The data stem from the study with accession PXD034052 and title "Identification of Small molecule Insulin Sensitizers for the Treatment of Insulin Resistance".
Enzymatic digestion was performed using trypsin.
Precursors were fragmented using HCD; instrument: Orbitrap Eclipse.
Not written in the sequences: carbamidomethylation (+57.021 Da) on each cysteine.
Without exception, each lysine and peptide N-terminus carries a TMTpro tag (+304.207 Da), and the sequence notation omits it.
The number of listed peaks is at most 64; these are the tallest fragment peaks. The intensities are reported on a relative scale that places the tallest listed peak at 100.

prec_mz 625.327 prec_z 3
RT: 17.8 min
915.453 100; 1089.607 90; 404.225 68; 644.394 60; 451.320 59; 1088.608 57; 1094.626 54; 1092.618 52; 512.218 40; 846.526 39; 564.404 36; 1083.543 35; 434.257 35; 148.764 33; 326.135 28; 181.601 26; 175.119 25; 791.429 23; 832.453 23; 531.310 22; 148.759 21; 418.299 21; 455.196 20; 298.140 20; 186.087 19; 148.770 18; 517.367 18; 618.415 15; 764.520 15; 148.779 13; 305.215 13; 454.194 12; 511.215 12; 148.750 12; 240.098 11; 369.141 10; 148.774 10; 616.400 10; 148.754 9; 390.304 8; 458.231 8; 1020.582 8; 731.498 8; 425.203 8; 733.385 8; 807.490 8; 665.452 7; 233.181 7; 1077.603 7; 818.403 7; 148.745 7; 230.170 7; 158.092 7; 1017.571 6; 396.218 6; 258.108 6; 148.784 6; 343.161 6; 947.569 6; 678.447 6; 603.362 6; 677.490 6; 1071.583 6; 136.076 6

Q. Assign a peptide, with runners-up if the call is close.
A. EPIM(+15.99)PAPGQEETVR, near certain

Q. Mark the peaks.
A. y1-NH3+ 158.092, y1+ 175.119, whole tag 305.215, b1+ 434.257, y8++ 458.231, b2+ 531.310, a3+ 616.400, b3+ 644.394, b4+ 791.429, y7+ 818.403, y8+ 915.453, y10+ 1083.543

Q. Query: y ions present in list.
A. y1, y7, y8 and y10.

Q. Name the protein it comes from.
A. Lipoma-preferred partner homolog (Lpp, Q8BFW7), residues 542 to 555.

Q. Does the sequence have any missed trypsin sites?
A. None.